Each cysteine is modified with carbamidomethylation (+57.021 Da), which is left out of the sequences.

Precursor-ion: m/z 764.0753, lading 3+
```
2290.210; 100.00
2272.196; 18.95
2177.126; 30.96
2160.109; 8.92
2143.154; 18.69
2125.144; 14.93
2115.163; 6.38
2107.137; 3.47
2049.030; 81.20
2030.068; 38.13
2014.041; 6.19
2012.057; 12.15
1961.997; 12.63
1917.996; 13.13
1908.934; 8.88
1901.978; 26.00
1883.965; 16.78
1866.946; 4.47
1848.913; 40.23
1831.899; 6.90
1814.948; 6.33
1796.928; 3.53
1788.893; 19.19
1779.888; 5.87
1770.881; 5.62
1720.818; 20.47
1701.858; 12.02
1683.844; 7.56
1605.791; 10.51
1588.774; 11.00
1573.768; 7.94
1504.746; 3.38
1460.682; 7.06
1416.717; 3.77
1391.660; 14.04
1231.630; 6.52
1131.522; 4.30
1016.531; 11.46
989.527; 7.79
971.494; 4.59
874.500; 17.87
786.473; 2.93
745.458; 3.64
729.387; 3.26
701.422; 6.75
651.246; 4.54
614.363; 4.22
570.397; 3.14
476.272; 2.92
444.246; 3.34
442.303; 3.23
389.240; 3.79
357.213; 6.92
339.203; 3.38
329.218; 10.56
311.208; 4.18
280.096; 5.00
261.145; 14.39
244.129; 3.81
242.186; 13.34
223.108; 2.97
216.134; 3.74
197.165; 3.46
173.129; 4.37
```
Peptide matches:
1. IKSIKDTICNQDERISKLE: confident, 99%
Chemical formula: C96H168N28O34S
Calculated mass: 2289.1998 Da
Precursor error: +1.8 ppm
Explained intensity: 80%
Bonds covered: 17 of 18
From protein: Coronin-1C (CORO1C, Q9ULV4)
Protein's organism: Homo sapiens
Observed mass: 2289.204 Da
Ion assignments: 2290.210 (parent), 2049.030 (y17), 1848.913 (y15), 2030.068 (b17), 2177.126 (y18), 1901.978 (b16), 1720.818 (y14), 2143.154 (b18), 874.500 (y7), 1883.965 (b16-H2O), 2125.144 (b18-H2O), 261.145 (y2), 1391.660 (y11), 242.186 (b2), 1961.997 (y16), 2012.057 (b17-H2O), 1701.858 (b14), 1588.774 (y13-NH3), 329.218 (b3), 1605.791 (y13), 2160.109 (y18-NH3), 989.527 (y8), 1683.844 (b14-H2O), 357.213 (internal-IKD), 1831.899 (y15-NH3), 1231.630 (y10), 2115.163 (a18), 1814.948 (b15), 311.208 (b3-H2O), 244.129 (internal-KD), 389.240 (y3), 1416.717 (b12), 216.134 (internal-KS), 745.458 (y6), 1796.928 (b15-H2O), 1504.746 (y12), 444.246 (internal-SIKD), 442.303 (b4), 570.397 (b5), 786.473 (b7), 476.272 (y4)

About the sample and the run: Derived from Homo sapiens. Sample conditions: strain: HEK 293T cells (expression host); material: purified recombinant Sgk3 protein; extract: GluC digest. Protease used: Glu-C. The spectra were recorded on Q Exactive. Fragments with a clear isotope pattern were recalculated as singly charged ions.